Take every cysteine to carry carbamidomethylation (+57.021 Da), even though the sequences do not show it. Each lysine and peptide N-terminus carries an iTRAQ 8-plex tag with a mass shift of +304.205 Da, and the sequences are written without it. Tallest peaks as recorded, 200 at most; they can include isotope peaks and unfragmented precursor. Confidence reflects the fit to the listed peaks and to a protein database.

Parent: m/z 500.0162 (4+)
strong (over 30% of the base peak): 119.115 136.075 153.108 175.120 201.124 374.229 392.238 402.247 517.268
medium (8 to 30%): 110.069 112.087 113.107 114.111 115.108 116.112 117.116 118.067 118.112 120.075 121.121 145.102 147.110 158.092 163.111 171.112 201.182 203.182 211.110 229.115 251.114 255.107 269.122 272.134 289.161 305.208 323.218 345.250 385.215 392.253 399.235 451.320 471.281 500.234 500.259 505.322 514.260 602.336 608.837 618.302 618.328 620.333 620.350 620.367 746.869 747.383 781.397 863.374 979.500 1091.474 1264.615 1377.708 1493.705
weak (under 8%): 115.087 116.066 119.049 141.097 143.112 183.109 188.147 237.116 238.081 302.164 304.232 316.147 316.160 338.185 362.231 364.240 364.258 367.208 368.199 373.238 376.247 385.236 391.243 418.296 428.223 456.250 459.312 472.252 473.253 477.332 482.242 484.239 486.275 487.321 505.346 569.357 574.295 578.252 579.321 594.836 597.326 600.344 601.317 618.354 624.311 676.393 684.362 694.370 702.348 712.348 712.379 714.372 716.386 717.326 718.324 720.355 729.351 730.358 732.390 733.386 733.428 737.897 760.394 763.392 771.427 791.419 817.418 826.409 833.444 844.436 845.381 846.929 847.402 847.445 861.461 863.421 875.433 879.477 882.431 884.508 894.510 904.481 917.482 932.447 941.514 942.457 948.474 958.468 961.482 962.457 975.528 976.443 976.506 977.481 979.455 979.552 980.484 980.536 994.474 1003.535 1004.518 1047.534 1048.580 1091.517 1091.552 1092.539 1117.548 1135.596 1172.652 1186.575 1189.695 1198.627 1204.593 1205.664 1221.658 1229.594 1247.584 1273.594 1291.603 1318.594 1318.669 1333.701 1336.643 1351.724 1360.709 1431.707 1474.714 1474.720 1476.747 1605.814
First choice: SLDIERPTYTN[+0.9840]LNR (confidence 0.99)
Calculated mass: 1996.0532 Da
Intensity explained: 49%
Cleavages seen: 13 of 13
Order not fixed by the main ion series: none
Ion assignments: 175.120 (y1) | 289.161 (y2) | 402.247 (y3) | 517.268 (y4) | 618.328 (y5) | 781.397 (y6) | 882.431 (y7) | 979.500 (y8) | 1135.596 (y9) | 1264.615 (y10) | 1377.708 (y11) | 746.869 (y12(2+)) | 1605.814 (y13) | 392.238 (b1) | 505.322 (b2) | 620.350 (b3) | 733.428 (b4) | 608.837 (b8(2+)) | 158.092 (y1-NH3) | 272.134 (y2-NH3) | 385.215 (y3-NH3) | 763.392 (y6-H2O) | 961.482 (y8-H2O) | 962.457 (y8-NH3) | 1117.548 (y9-H2O) | 1247.584 (y10-NH3) | 624.311 (y10-NH3(2+)) | 1360.709 (y11-NH3) | 1474.714 (y12-H2O) | 487.321 (b2-H2O) | 602.336 (b3-H2O) | 844.436 (b5-H2O) | 1198.627 (b8-H2O) | 600.344 (b8-NH3(2+)) | 732.390 (b10-NH3(2+)) | 364.258 (a1) | 477.332 (a2) | 201.124 (internal LD-CO) | 229.115 (internal LD) | 399.235 (internal IER) | 514.260 (internal DIER) | 112.087 (imm R-NH3) | 136.075 (imm Y) | 305.208 (whole tag) | 113.107 (reporter ion) | 114.111 (reporter ion) | 115.108 (reporter ion) | 116.112 (reporter ion) | 117.116 (reporter ion) | 118.112 (reporter ion) | 119.115 (reporter ion) | 121.121 (reporter ion)

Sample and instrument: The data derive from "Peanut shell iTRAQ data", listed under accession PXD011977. The sample material stems from Arachis hypogaea. The sample: run type: fraction series; material: shell; extract: high-pH reversed-phase peptide fraction; itraq channels: mixed treatment conditions. Enzymatic digestion was performed using trypsin. Run on TripleTOF 5600.